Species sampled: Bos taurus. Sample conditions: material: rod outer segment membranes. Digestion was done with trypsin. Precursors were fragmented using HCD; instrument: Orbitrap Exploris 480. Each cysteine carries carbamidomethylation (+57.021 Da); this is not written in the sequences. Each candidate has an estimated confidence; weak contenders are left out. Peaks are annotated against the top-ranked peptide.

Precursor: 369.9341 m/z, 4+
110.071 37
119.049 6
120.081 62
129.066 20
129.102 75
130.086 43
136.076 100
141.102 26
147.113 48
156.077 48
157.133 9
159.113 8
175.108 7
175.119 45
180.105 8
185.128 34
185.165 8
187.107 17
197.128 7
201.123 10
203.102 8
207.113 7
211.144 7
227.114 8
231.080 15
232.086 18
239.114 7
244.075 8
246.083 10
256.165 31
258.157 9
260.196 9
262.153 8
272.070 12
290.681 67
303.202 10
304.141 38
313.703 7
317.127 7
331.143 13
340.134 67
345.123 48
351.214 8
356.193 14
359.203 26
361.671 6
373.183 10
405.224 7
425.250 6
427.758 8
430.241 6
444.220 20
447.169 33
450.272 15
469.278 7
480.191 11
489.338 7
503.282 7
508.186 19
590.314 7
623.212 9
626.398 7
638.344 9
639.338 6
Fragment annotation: y1 +K 147.113, y4 +TIK 489.338, y5 +H 626.398, y5^2+ 313.703, y7^2+ +VE 427.758, b2 +M[Oxidation]T[Dehydrated] 231.080, b3 +N 345.123, b4 +Y 508.186, b5 +D 623.212, y1-18 129.102, y1-17 130.086, a3 317.127, a4 480.191, H immonium 110.071, Y immonium 136.076
Likeliest peptide: M[Oxidation]T[Dehydrated]NYDVEHTIKK [tentative]; or M[Oxidation]TNYD[Dehydrated]VEHTIKK [speculative]
Protein: Annexin A6 (ANXA6, P79134); Position in protein: 569-580; Protein's organism: Bos taurus; Observed mass: 1475.707 Da